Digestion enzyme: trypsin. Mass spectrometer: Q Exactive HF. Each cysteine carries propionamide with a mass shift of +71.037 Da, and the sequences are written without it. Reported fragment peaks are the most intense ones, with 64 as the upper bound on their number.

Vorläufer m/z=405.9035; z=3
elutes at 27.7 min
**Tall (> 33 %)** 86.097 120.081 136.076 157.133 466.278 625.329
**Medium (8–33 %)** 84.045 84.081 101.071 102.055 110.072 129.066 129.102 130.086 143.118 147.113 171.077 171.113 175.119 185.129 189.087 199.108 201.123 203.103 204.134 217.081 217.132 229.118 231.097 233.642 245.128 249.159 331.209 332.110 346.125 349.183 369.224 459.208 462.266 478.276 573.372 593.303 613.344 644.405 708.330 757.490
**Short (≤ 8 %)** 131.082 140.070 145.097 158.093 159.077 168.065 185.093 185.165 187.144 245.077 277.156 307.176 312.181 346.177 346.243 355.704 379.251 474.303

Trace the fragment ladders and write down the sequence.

The precursor sits at m/z 405.9035 with charge 3+, so the neutral mass is 1214.689 Da.

The y ions, taken from the C-terminus, build up from water plus a proton (19.018):
y1 147.113: +128.095 = K
y3 346.243: +199.130 = a gap, perhaps A + K
y4 474.303: +128.060 = Q
y5 573.372: +99.069 = V
y6 644.405: +71.033 = A
y7 757.490: +113.085 = L/I
MH+ - last y ion: 458.21 = a gap (residues unknown)

b ladder, starting at 1.007 for a proton, read from the N-terminus:
b2 231.097: +230.090 = a gap, perhaps E + T, or M + V
b3 346.125: +115.028 = D
b4 459.208: +113.083 = L/I

The steps fix (230.090 Da)DLLAVQ(199.130 Da)K, where a mass stands for residues that they leave open. Each L may be isoleucine.

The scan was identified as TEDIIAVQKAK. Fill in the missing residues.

The gap of 230.090 is TE, calculated 230.090.
The gap of 199.130 is KA, calculated 199.132.
Whole peptide: calculated 1214.687 Da, measured 1214.689.

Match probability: 0.99
Labelled peaks:
y(1): 147.113
y(3): 346.243
y(4): 474.303
y(5): 573.372
y(6): 644.405
y(7): 757.490
y(7) 2+: 379.251
b(2): 231.097
b(3): 346.125
b(4): 459.208
y(1)-H2O: 129.102
y(1)-NH3: 130.086
y(2)-NH3: 201.123
a(2): 203.103
immonium E-H2O: 84.045
immonium K-NH3: 84.081
immonium L/I: 86.097
immonium Q: 101.071
immonium E: 102.055
Probable second peptide in the scan: TDDFGVR, 2+, precursor 405.19. Ions: y(1) 175.119, b(2) 217.081, y(3) 331.209, b(3) 332.110, y(4) 478.276, y(5) 593.303, y(6) 708.330